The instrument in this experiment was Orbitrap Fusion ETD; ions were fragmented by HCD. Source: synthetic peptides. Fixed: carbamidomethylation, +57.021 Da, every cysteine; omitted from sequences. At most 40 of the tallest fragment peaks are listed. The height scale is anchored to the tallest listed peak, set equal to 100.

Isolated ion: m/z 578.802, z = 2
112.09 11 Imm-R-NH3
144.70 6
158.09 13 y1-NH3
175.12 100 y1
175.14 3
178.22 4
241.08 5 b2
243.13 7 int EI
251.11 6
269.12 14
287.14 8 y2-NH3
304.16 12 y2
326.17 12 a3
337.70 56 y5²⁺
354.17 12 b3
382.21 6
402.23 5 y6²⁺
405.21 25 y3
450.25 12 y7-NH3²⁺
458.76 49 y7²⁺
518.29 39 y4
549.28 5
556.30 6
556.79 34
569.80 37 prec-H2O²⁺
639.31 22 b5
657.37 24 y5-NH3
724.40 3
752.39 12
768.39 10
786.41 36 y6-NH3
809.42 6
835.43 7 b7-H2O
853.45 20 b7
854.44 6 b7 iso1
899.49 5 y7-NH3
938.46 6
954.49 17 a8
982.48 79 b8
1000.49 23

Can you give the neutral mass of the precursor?
From (m/z − 1.00728) × 2 we get 1155.589 Da.

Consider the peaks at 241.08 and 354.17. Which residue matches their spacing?
The interval measures 113.09 and matches leucine or isoleucine (L/I), residue mass 113.08.

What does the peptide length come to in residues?
A total of 9 residues.

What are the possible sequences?
(pyro)-QEIERLTER
Estimated probability: 99%

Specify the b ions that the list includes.
b2, b3, b5, b7 and b8.

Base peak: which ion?
m/z 175.12 = y1; the last residue (R), charge 1+.

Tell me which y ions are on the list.
y1, y2, y3, y4, y5, y6 and y7.